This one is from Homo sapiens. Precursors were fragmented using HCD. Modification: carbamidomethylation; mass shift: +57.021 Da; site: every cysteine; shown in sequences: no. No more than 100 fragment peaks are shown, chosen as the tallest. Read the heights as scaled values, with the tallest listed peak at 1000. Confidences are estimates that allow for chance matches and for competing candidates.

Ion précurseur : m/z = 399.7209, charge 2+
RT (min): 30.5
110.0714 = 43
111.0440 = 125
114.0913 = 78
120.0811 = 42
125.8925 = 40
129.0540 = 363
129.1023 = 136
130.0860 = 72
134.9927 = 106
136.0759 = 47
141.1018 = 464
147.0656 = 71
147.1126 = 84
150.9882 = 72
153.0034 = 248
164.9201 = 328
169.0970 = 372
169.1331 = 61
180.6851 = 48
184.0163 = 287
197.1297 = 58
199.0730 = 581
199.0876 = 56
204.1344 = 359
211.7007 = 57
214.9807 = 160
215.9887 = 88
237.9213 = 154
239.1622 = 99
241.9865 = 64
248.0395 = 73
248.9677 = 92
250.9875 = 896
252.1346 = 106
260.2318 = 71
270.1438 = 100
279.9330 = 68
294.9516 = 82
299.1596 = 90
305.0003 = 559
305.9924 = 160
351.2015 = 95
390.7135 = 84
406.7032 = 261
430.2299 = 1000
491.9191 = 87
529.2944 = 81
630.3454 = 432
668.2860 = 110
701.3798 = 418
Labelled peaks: 147.1126 (y1), 204.1344 (y2), 430.2299 (y4), 529.2944 (y5), 630.3454 (y6), 701.3798 (y7), 169.0970 (b2), 270.1438 (b3), 129.1023 (y1-H2O), 130.0860 (y1-NH3), 252.1346 (b3-H2O), 141.1018 (a2), 390.7135 (p-H2O 2+)
Best match: PATVPEGK
Confidence in the match: near certain, 99%
Not ruled out: none
Modified residues: none
Chemical formula: C35H59N9O12
Calculated mass: 797.4283 Da
Error: -1.3 ppm
Explained intensity: 39%
Protein: Beta,beta-carotene 15,15'-dioxygenase (BCO1, Q9HAY6)
Neutral mass: 797.427 Da
Order not fixed by the main ion series: P5-E6